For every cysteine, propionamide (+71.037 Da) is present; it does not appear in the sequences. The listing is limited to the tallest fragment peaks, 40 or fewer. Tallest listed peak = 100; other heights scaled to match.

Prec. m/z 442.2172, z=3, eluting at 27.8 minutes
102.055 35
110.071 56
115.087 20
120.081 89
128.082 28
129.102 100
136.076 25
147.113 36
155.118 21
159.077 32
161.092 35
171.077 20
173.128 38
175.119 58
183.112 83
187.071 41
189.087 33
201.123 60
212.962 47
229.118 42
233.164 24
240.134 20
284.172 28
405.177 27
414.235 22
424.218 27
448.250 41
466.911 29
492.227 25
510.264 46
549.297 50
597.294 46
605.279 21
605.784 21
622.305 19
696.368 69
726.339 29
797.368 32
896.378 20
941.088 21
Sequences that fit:
#1 EVIDAAESPEHK: very strong
Formula: C56H89N15O22 | Mass error: -0.7 ppm | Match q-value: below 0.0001 | Precursor neutral mass: 1323.630 Da
Fragment annotation: 129.102 [y_1-H2O], 201.123 [a_2], 110.071 [imm. H], 597.294 [y_5], 510.264 [y_4], 229.118 [b_2], 147.113 [y_1], 102.055 [a_1], 797.368 [y_7], 726.339 [y_6], 284.172 [y_2], 492.227 [y_9^2]

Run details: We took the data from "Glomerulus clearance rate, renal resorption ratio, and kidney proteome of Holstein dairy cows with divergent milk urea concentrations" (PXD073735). The sample material stems from Bos taurus. The sample: strain: German Holstein; material: kidney cortex and medulla; medium: total mixed ration, 15% crude protein. Proteins were digested with trypsin. The experiment used Q Exactive HF as its mass spectrometer.